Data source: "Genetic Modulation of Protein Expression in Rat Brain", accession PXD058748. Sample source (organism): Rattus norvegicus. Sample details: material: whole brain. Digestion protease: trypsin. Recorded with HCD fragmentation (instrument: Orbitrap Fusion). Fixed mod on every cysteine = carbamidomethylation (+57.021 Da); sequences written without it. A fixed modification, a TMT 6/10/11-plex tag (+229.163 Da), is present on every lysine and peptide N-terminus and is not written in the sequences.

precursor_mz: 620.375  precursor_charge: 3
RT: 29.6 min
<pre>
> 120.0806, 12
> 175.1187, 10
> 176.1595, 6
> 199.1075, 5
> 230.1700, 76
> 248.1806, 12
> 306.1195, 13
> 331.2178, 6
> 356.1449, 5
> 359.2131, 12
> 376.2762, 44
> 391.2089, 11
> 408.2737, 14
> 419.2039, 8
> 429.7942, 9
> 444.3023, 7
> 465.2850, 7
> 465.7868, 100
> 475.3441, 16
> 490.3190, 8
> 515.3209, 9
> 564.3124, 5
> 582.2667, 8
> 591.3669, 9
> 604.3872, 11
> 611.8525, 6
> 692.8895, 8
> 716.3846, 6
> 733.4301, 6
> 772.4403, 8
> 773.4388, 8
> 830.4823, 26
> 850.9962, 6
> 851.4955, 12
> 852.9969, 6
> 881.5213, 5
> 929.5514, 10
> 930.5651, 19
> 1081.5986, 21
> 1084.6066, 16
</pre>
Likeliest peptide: LKDDVPEEVK - firm, 99%
Modifications: only the fixed ones
Calculated mass: 1858.1020 Da
Explained intensity: 59%
Cleavages seen: 7 of 9
Order not shown by the fragments: L1-D3
Annotated peaks:
cleaved tag 230.1700
PEE internal 356.1449
y1 376.2762
b3²⁺ 408.2737
b4²⁺ 465.7868
y2 475.3441
b5²⁺ 515.3209
y3 604.3872
b8²⁺ 692.8895
y4 733.4301
y5 830.4823
y6 929.5514
b4 930.5651